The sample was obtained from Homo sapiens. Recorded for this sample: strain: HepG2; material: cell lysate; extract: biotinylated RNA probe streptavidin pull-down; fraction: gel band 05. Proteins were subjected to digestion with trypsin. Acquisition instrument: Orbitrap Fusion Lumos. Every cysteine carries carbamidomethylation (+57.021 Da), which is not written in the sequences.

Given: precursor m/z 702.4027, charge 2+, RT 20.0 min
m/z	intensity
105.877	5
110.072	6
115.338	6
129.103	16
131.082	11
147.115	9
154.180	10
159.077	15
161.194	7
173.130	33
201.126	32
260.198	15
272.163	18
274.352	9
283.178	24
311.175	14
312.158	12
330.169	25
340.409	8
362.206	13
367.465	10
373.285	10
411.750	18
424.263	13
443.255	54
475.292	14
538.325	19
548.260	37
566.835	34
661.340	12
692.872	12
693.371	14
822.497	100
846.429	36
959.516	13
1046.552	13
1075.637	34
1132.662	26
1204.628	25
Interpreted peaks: 147.115 = y1 | 362.206 = y3 | 475.292 = y4 | 822.497 = y7 | 411.750 = y7++ | 1075.637 = y10 | 538.325 = y10++ | 1132.662 = y11 | 566.835 = y11++ | 159.077 = b2 | 272.163 = b3 | 129.103 = y1-H2O | 311.175 = b4-H2O | 131.082 = a2 | 110.072 = Imm-H
Top hit: SALGPGVPHIINTK
How sure: confident, 99%
Mods: none
Chemical formula: C63H106N18O18
Precursor mass error: -1.7 ppm
Cleavages seen: 7 of 13
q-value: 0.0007
Species: Homo sapiens
Neutral mass: 1402.791 Da
Stretches of unproven order: S1-A2, P5-V7, P8-I10, N12-T13